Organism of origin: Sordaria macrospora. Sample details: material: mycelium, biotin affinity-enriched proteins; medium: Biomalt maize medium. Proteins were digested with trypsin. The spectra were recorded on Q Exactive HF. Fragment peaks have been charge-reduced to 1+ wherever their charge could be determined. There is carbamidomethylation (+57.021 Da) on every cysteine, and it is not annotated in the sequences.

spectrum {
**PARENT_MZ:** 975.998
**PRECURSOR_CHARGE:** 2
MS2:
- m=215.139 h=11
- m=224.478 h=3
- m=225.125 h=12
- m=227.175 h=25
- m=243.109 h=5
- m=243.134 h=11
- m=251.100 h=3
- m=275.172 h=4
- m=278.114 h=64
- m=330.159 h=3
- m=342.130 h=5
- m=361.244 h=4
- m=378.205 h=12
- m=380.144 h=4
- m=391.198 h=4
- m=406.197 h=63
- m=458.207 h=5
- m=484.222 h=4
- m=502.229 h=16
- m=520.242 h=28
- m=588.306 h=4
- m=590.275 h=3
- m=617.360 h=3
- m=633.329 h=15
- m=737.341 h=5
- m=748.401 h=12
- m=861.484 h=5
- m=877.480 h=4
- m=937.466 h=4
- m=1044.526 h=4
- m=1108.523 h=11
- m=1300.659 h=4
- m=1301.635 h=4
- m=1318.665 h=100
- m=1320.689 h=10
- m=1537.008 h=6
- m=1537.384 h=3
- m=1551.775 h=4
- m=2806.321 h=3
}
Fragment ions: 1318.67 y(13), 278.11 YN internal, 406.20 b(3), 520.24 b(4), 502.23 b(4)-H2O, 633.33 b(5), 378.21 a(3), 225.13 b(2)-H2O, 243.13 b(2), 215.14 a(2), 1108.52 y(11), 737.34 y(7), 275.17 y(3), 391.20 LYN internal, 937.47 y(9), 1300.66 y(13)-H2O, 1301.64 y(13)-NH3, 590.28 y(6)
Sequence: [Formyl]-TLYNIPIGNSLFDEAGAK (highly likely)
Mods: formylation on the N-terminus; Order not shown by the fragments: T1-L2, P6-I7, G8-N9, S10-L11, D13-A15, G16-K18